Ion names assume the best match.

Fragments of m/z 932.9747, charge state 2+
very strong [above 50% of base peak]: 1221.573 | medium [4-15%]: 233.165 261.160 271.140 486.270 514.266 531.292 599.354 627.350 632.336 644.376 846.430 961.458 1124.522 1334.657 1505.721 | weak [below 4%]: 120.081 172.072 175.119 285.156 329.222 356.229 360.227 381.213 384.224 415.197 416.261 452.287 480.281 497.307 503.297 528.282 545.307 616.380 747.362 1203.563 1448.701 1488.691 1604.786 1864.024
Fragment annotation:
ion	m/z
imm(F)	120.081
int GN	172.072
y1	175.119
a2	233.165
b2	261.160
int VGN	271.140
int GNL	285.156
b3	360.227
int VGNL	384.224
y4	416.261
a5	503.297
b5-NH3	514.266
y5-NH3	528.282
b5	531.292
y5	545.307
a6	616.380
b6-NH3	627.350
y6	632.336
b6	644.376
y7	747.362
y8	846.430
y9	961.458
y10	1124.522
y11-H2O	1203.563
y11	1221.573
y12	1334.657
y13	1448.701
b14-H2O	1488.691
y14	1505.721
y15	1604.786
First choice: LFVGNLPYDVDSEGLAR
How sure: 99%
Modified residues: none; Calculated mass: 1863.9367 Da; Precursor error: -1.0 ppm; Cleavages seen: 13 of 16; Order not shown by the fragments: L1-F2, G14-A16

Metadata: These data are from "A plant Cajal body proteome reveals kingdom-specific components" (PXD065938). Material from Nicotiana benthamiana was analysed. Experimental condition: material: leaf nuclear fractions and isolated Cajal bodies; extract: fluorescence-activated sorted nuclei and particles, crosslink reversed; method: label-free, Orbitrap Exploris 480, top20 HCD; pooled peak list. The digest was prepared with trypsin. Multiply charged fragments may be listed at their singly charged m/z, since the data were charge-deconvoluted.